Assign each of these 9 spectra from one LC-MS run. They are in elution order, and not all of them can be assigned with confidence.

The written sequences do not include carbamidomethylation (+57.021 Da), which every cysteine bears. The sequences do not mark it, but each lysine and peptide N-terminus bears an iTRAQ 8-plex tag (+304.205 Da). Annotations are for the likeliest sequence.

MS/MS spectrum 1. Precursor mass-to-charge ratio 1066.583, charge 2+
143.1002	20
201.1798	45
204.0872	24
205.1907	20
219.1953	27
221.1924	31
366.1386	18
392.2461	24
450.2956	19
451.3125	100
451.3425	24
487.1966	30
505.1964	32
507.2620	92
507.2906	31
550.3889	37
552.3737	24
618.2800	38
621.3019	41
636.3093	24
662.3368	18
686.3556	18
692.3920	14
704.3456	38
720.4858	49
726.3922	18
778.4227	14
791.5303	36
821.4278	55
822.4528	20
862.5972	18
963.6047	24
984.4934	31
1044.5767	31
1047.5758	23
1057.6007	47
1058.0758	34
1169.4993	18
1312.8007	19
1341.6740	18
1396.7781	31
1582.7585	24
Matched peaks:
* 392.2461 = b1
* 451.3125 = y1
* 507.2620 = b2
* 550.3889 = y2
* 621.3019 = b3
* 704.3456 = b4-H2O
* 720.4858 = y4
* 791.5303 = y5
* 821.4278 = b5
* 862.5972 = y6
* 963.6047 = y7
* 984.4934 = b6
* 1057.6007 = precursor-H2O²⁺
* 1058.0758 = precursor-NH3²⁺
* 1341.6740 = b10
* 1582.7585 = b13
Peptide call: SN(deam)NTVYNATAAGIVK
Reliability: 90%
Other contenders: SNN(deam)TVYNATAAGIVK (10%)
Positional isomers that this scan does not fully resolve.

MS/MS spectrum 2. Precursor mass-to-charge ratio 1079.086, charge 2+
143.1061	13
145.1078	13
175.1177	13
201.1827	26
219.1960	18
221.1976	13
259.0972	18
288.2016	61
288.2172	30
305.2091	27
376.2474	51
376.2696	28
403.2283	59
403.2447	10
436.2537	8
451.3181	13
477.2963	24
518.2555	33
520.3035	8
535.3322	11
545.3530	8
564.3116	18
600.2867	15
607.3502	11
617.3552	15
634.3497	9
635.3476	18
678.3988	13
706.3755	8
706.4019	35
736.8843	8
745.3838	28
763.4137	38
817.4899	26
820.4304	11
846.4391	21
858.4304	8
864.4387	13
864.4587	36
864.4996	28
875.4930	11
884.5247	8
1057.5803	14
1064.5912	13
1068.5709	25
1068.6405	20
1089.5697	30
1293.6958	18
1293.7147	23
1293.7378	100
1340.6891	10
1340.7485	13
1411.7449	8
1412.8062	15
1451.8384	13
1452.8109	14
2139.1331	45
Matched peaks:
* 175.1177 = y1
* 288.2016 = y2
* 305.2091 = tag ion
* 376.2474 = b1
* 403.2283 = y3
* 436.2537 = int. PQPL
* 477.2963 = b2
* 518.2555 = y4
* 564.3116 = b3
* 600.2867 = y5-NH3
* 617.3552 = b4-H2O
* 635.3476 = b4
* 678.3988 = a5
* 706.4019 = b5
* 745.3838 = y6
* 763.4137 = b6
* 846.4391 = b7-H2O
* 864.4587 = b7
* 1068.5709 = y9
* 1089.5697 = b9
* 1293.7147 = y11
* 1412.8062 = b12
Peptide call: ATSAAGTPQPLLQVN(deam)DLR
Reliability: 99%

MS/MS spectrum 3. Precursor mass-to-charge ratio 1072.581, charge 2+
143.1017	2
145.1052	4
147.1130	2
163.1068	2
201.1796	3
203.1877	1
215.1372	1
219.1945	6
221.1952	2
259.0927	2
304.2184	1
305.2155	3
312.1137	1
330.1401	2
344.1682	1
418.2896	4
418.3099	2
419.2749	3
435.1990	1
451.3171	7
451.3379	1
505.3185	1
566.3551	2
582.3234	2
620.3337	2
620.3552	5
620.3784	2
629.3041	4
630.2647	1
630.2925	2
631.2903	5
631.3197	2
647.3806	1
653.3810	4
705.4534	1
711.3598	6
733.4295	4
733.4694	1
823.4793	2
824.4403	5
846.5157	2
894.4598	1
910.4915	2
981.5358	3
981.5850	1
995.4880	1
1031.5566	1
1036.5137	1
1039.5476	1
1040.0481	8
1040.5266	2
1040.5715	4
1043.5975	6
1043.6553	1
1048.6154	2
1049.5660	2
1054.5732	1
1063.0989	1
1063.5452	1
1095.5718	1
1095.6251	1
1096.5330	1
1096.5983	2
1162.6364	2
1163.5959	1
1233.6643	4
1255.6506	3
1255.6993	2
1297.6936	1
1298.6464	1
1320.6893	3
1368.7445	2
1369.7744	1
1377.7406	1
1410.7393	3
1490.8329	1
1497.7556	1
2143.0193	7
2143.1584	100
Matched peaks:
* 305.2155 = tag ion
* 330.1401 = int. NASG
* 418.2896 = b1
* 451.3171 = y1
* 505.3185 = b2
* 566.3551 = y2
* 620.3552 = b3
* 653.3810 = y3
* 705.4534 = a4
* 733.4295 = b4
* 823.4793 = y5
* 846.5157 = b5
* 910.4915 = y6
* 981.5358 = y7
* 1048.6154 = b7
* 1063.0989 = precursor-H2O²⁺
* 1063.5452 = precursor-NH3²⁺
* 1095.5718 = y8
* 1162.6364 = b8
* 1233.6643 = b9
* 1297.6936 = y10
* 1320.6893 = b10
* 1377.7406 = b11
* 1410.7393 = y11
* 1490.8329 = b12
* 2143.1584 = precursor
Peptide call: ISDILSDNASGISDK as its M+1 isotope
Reliability: 99%
Protein's organism: Arachis hypogaea

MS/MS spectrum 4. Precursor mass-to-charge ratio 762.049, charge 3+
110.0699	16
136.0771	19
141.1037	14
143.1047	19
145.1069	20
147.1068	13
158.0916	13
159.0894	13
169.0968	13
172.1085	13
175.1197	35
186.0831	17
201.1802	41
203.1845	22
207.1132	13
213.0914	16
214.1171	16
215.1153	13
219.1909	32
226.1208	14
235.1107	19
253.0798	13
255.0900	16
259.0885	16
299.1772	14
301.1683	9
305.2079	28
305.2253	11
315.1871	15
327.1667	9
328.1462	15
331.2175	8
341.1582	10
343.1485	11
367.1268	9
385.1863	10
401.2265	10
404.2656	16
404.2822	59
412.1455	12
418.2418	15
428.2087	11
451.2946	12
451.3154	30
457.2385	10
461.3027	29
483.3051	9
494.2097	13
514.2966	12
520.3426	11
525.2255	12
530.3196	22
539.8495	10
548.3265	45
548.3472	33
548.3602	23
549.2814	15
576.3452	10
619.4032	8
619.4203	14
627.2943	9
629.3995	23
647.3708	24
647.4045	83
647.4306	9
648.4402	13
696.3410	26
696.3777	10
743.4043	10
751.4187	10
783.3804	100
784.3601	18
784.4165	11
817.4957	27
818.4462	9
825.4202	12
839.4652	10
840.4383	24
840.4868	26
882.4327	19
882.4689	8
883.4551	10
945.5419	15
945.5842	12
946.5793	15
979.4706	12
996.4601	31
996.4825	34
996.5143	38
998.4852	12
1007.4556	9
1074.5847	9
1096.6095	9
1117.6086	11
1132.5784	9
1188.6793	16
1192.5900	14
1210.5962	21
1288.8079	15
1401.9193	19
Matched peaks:
* 158.0916 = y1-NH3
* 175.1197 = y1
* 215.1153 = y2-NH3
* 305.2079 = tag ion
* 331.2175 = y3
* 401.2265 = y4-NH3
* 404.2822 = b1
* 418.2418 = y4
* 428.2087 = int. LGQE
* 461.3027 = b2
* 520.3426 = a3
* 530.3196 = b3-H2O
* 548.3265 = b3
* 549.2814 = y5
* 619.4032 = a4
* 629.3995 = b4-H2O
* 647.4045 = b4
* 696.3410 = y6
* 783.3804 = y7
* 817.4957 = b6
* 882.4327 = y8
* 945.5842 = b7
* 979.4706 = y9-NH3
* 996.4825 = y9
* 1074.5847 = b8
* 1192.5900 = y11-H2O
* 1210.5962 = y11
Peptide call: VGSVLGQEN(deam)VNVSFMSVGR
Reliability: 65%
Other contenders: VGSVLGQENVNVSFMSVGR as its M+1 isotope (20%); VGSVLGQENVN(deam)VSFMSVGR (5%)

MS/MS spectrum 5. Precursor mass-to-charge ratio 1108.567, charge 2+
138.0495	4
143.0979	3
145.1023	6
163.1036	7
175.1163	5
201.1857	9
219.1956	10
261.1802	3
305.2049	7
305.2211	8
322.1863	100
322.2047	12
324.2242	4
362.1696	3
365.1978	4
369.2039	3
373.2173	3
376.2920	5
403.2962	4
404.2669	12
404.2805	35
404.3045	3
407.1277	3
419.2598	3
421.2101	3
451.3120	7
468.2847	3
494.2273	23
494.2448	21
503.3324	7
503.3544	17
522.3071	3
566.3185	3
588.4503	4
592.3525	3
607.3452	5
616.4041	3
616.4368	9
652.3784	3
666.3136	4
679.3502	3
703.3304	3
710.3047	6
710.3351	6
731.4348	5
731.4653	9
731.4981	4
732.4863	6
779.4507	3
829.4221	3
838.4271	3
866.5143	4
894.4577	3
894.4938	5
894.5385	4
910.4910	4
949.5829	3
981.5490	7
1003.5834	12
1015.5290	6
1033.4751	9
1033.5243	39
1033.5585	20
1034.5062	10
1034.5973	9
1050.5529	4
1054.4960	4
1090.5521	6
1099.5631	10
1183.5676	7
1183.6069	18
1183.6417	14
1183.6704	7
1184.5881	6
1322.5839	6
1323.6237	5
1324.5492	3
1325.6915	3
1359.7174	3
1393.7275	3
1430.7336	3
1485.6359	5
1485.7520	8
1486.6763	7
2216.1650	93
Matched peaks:
* 175.1163 = y1
* 322.1863 = y2
* 324.2242 = int. PLI
* 376.2920 = a1
* 404.2805 = b1
* 494.2273 = y4
* 503.3544 = b2
* 588.4503 = a3
* 616.4368 = b3
* 710.3047 = y6
* 731.4653 = b4
* 866.5143 = a5
* 894.5385 = b5
* 981.5490 = b6
* 1015.5290 = y9-H2O
* 1033.5243 = y9
* 1050.5529 = b7-H2O
* 1099.5631 = precursor-H2O²⁺
* 1183.6069 = b8
* 1322.5839 = y12
* 1393.7275 = b10
* 1485.6359 = y13
Peptide call: VVLDYSSDPLITDGN(deam)FR
Reliability: 99%
Protein's organism: Arachis hypogaea

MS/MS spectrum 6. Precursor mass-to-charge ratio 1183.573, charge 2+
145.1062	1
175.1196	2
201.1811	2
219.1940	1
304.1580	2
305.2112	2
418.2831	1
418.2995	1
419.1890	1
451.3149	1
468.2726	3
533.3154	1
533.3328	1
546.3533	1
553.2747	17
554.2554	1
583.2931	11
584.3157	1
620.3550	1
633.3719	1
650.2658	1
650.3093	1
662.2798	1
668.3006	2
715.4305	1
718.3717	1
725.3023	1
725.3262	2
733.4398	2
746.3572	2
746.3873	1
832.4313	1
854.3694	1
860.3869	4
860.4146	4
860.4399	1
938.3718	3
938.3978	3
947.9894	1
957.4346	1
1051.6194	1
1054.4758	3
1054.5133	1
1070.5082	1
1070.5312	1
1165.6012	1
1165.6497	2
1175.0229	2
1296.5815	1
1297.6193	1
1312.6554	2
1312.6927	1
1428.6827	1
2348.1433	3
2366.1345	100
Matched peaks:
* 175.1196 = y1
* 305.2112 = tag ion
* 468.2726 = b1
* 553.2747 = y5
* 583.2931 = b2
* 650.3093 = y6-H2O
* 668.3006 = y6
* 718.3717 = a3
* 725.3262 = y7
* 746.3572 = b3
* 854.3694 = y8
* 860.4146 = b4
* 957.4346 = b5
* 1054.4758 = y10
* 1070.5312 = b6
* 1165.6012 = b7-H2O
* 1175.0229 = precursor-NH3²⁺
* 1296.5815 = y12
* 1312.6554 = b8
* 2366.1345 = precursor
Peptide call: YDYNPLLESLEGN(deam)TGYGR
Reliability: 90%

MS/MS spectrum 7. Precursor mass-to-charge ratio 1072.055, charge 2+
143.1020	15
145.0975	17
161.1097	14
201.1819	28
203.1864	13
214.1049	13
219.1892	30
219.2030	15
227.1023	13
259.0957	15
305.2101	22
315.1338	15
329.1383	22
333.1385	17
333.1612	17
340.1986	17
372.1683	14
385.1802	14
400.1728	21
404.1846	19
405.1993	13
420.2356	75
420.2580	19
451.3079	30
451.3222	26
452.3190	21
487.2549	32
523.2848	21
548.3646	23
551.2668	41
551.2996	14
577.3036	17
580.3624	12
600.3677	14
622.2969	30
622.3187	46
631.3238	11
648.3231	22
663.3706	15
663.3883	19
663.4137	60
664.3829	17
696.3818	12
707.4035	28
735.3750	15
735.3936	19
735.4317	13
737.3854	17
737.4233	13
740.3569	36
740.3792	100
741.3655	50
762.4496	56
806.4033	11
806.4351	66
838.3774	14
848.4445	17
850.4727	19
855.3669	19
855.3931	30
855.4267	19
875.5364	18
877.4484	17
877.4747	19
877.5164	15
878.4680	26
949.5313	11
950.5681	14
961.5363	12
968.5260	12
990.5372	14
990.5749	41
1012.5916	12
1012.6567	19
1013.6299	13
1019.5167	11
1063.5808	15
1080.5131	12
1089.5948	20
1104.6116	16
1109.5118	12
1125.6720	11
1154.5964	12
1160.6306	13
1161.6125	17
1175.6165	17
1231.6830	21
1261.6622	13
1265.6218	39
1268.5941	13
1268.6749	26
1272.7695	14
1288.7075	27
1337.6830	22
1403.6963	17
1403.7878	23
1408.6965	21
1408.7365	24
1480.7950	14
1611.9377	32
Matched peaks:
* 305.2101 = tag ion
* 420.2356 = b1
* 523.2848 = a2
* 551.2668 = b2
* 577.3036 = y10²⁺
* 622.3187 = b3
* 707.4035 = a4
* 735.3936 = b4
* 740.3792 = y6
* 806.4351 = b5
* 838.3774 = y7-NH3
* 855.3931 = y7
* 877.4747 = b6
* 990.5749 = b7
* 1063.5808 = precursor-NH3²⁺
* 1104.6116 = b8
* 1175.6165 = b9
* 1288.7075 = b10
* 1337.6830 = y12
* 1403.7878 = b11
* 1408.7365 = y13
Peptide call: DMALAAINALN(deam)GIYTMR
Reliability: 95%

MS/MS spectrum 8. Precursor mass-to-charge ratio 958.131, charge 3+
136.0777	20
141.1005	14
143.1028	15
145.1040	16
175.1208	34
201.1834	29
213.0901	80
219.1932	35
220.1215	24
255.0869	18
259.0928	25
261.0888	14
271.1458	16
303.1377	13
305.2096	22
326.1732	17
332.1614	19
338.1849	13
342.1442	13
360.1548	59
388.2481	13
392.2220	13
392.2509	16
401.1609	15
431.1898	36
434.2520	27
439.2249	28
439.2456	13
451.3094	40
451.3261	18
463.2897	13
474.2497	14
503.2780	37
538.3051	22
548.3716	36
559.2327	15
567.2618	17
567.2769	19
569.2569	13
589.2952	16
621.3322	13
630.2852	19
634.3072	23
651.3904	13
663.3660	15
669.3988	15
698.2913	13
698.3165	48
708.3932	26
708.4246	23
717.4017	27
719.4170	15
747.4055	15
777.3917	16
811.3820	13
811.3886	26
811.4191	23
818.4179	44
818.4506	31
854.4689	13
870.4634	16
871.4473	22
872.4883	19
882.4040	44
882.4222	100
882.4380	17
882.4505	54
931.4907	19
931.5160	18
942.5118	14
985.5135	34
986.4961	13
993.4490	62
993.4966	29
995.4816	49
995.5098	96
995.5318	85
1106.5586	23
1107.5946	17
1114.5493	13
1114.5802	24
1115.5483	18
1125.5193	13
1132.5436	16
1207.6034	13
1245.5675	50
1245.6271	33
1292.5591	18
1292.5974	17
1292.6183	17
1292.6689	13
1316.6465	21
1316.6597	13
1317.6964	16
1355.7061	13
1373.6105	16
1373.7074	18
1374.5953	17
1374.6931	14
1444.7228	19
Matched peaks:
* 136.0777 = immonium Y
* 175.1208 = y1
* 220.1215 = y3²⁺
* 271.1458 = int. AAGA
* 305.2096 = tag ion
* 326.1732 = int. IPD
* 338.1849 = y2
* 360.1548 = int. DMI
* 431.1898 = int. DMIA
* 439.2249 = y3
* 503.2780 = b2-CH4SO
* 538.3051 = y4
* 567.2769 = b2
* 651.3904 = y5
* 698.3165 = b3
* 708.3932 = y6
* 747.4055 = b4-CH4SO
* 811.3886 = b4
* 818.4506 = b5-CH4SO
* 854.4689 = y7-NH3
* 871.4473 = y7
* 882.4380 = b5
* 931.5160 = b6-CH4SO
* 985.5135 = y8
* 995.5098 = b6
* 1114.5493 = y9
* 1115.5483 = y9 13C
* 1207.6034 = b8
* 1245.5675 = y10
* 1316.6465 = y11
* 1373.6105 = y12
* 1374.5953 = y12 13C
* 1444.7228 = y13
Peptide call: M(ox)DMIAIPDFAAGAMENYGLVTYR as its M+3 isotope
Reliability: 90%
Other contenders: MDM(ox)IAIPDFAAGAMENYGLVTYR as its M+3 isotope (5%)
Positional isomers that this scan does not fully resolve.

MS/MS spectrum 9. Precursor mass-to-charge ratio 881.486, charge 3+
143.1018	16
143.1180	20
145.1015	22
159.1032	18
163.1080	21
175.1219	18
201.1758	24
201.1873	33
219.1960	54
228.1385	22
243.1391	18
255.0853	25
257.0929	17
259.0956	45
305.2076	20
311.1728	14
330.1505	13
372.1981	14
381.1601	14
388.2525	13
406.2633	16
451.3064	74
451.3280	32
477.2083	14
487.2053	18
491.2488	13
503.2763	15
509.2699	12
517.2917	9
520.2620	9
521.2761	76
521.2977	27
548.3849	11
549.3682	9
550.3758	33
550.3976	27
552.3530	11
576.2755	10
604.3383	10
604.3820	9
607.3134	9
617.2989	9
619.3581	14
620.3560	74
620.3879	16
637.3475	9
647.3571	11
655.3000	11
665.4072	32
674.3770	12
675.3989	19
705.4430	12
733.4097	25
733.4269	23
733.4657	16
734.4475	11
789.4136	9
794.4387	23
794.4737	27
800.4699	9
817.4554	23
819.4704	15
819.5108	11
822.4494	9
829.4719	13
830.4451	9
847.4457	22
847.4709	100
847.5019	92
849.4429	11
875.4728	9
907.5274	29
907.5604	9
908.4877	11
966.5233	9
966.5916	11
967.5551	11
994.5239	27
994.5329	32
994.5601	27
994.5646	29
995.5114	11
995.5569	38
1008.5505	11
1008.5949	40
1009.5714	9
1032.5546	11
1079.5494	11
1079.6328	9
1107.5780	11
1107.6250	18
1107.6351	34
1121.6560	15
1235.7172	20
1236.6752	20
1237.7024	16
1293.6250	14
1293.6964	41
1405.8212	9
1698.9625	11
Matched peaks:
* 305.2076 = tag ion
* 406.2633 = b1
* 451.3280 = y1
* 503.2763 = b2-H2O
* 521.2977 = b2
* 550.3758 = y2
* 552.3530 = y7-H2O²⁺
* 620.3560 = b3
* 665.4072 = y3
* 705.4430 = a4
* 733.4269 = b4
* 794.4387 = y4
* 829.4719 = b5-H2O
* 830.4451 = b5-NH3
* 847.4709 = b5
* 875.4728 = precursor-NH3³⁺
* 907.5274 = y5
* 994.5601 = b6
* 995.5569 = b6 13C
* 1008.5949 = y6
* 1079.6328 = a7
* 1107.6351 = b7
* 1121.6560 = y7
* 1235.7172 = y8
* 1236.6752 = b8
* 1293.6964 = b9
* 1405.8212 = y10
Peptide call: TDVINFLEGLNLTLEDVK as its M+1 isotope
Reliability: 99%

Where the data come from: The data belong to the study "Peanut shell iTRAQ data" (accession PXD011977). Sample species: Arachis hypogaea. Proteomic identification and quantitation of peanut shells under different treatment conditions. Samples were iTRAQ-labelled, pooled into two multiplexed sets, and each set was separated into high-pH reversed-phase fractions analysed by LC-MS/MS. The sample: run type: fraction series; material: shell; extract: high-pH reversed-phase peptide fraction; itraq channels: mixed treatment conditions. Cleavage enzyme: trypsin. The data come from TripleTOF 5600.